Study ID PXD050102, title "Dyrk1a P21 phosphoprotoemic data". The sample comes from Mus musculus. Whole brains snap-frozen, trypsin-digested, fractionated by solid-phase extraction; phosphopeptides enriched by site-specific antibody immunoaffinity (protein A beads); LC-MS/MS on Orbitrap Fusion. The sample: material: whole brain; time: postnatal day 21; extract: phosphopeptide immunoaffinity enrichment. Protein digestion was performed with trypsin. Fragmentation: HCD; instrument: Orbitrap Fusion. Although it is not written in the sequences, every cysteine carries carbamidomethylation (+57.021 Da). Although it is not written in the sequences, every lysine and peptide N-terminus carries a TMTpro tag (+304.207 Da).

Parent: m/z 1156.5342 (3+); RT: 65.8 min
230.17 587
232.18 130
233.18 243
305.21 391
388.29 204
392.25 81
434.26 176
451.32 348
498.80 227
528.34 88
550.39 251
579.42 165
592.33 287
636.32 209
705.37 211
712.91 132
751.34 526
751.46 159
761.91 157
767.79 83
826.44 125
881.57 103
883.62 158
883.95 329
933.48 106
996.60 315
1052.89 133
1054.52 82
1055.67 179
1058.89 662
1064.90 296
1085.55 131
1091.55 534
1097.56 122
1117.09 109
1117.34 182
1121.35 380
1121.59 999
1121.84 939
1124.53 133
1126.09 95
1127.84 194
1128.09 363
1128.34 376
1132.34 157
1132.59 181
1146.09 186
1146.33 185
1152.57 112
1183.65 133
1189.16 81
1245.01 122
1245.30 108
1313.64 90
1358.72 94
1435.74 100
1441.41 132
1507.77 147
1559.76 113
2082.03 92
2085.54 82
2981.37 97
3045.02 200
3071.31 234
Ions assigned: 451.32 [y1], 550.39 [y2], 761.91 [y7++], 883.95 [y9++], 392.25 [b1], 881.57 [b3], 712.91 [y7-H3PO4++], 305.21 [intact tag]
Peptide candidates:
1) SGKNS[Phospho]QEDS[Phospho]EDS[Phospho]EEKDVK, probability 0.70